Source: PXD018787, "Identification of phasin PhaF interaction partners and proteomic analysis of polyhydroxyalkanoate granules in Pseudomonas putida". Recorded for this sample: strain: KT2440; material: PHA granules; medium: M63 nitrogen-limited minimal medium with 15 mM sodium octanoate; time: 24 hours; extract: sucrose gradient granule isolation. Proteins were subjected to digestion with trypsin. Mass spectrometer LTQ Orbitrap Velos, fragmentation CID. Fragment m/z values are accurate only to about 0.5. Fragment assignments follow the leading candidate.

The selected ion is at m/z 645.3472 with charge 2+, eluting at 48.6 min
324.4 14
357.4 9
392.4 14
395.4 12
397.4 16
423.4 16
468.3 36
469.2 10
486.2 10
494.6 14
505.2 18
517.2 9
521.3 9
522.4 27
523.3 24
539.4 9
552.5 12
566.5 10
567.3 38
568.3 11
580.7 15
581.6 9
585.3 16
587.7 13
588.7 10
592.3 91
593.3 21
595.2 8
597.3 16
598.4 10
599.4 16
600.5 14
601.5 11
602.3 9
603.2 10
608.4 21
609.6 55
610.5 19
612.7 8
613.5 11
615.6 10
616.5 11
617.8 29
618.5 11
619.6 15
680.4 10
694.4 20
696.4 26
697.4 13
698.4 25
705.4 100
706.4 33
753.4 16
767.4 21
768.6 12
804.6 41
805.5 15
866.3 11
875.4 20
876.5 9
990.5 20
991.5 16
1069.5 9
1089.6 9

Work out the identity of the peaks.
505.2,y5
592.3,y6
705.4,y7
804.6,y8
875.4,y9
990.5,y10
1089.6,y11
486.2,b5
585.3,b6
698.4,b7
468.3,b5-H2O
567.3,b6-H2O
680.4,b7-H2O
767.4,b8-H2O
469.2,b5-H2O isotope
568.3,b6-H2O isotope
593.3,y6 isotope
706.4,y7 isotope
805.5,y8 isotope
876.5,y9 isotope
991.5,y10 isotope

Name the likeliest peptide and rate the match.
EAVDAVLSITGSK, 99%